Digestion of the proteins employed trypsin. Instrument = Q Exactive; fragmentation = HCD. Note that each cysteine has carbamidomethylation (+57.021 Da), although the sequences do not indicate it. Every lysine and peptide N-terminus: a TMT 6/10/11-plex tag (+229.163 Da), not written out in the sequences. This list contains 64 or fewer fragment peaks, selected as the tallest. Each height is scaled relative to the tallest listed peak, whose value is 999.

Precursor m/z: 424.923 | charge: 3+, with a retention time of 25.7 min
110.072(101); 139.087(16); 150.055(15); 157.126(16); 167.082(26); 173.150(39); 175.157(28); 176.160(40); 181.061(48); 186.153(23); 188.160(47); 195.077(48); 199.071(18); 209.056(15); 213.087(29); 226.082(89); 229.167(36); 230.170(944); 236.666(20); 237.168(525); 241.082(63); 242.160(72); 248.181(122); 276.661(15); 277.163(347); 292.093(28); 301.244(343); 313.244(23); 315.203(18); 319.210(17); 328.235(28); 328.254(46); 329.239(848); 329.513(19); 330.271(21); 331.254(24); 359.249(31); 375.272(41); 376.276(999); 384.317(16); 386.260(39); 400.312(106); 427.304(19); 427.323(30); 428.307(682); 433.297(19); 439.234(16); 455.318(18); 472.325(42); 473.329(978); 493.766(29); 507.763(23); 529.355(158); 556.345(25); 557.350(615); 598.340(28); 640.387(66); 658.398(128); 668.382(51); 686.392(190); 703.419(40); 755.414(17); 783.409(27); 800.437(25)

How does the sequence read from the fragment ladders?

Precursor (3+) at m/z 424.923: neutral mass 1271.747 Da.

The b series is read from the N-terminus and starts from a proton (1.007):
b1 329.239: +328.232 = V with the terminal +229.16
b2 428.307: +99.068 = V
b3 557.350: +129.043 = E
b4 686.392: +129.042 = E
b5 800.437: +114.045 = N
From the end of the b ladder to the whole peptide (MH+, less water): 454.31 = a gap that fits K(+229.16) + P (order open)

What the steps support is VVEEN[454.31]; they leave the rest open.

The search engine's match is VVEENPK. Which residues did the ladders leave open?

PK(tmt) accounts for the 454.31 gap (calc. 454.311).
Total: 1271.749 Da calculated, 1271.747 Da from the precursor.

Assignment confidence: 0.99
Assigned peaks: 376.276 is y1 +K; 473.329 is y2 +P; 237.168 is y2++; 329.239 is b1 +V; 428.307 is b2 +V; 557.350 is b3 +E; 686.392 is b4 +E; 800.437 is b5 +N; 359.249 is y1-NH3; 455.318 is y2-H2O; 668.382 is b4-H2O; 783.409 is b5-NH3; 301.244 is a1; 400.312 is a2; 529.355 is a3; 658.398 is a4; 230.170 is cleaved tag